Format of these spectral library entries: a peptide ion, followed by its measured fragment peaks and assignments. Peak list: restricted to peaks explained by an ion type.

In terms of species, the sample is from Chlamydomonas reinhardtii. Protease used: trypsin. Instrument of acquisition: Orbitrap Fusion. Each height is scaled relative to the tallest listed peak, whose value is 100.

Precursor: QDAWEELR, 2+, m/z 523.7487
#1 514.743 / 100 (p-18^2)
#2 546.288 / 78 (y4)
#3 803.404 / 46 (y6)
#4 159.092 / 45 (immonium W)
#5 732.368 / 39 (y5)
#6 288.203 / 32 (y2)
#7 417.245 / 27 (y3)
#8 175.119 / 15 (y1)
#9 484.183 / 15 (b4-17)
#10 226.082 / 14 (b2-18)
#11 358.174 / 13 (y5-17^2)
#12 244.093 / 12 (b2)
#13 366.687 / 10 (y5^2)
#14 918.433 / 10 (y7)
#15 528.277 / 9 (y4-18)
#16 741.283 / 8 (b6-18)
#17 227.066 / 8 (b2-17)
#18 297.119 / 8 (b3-18)
#19 315.130 / 6 (b3)
Est. probability: 99%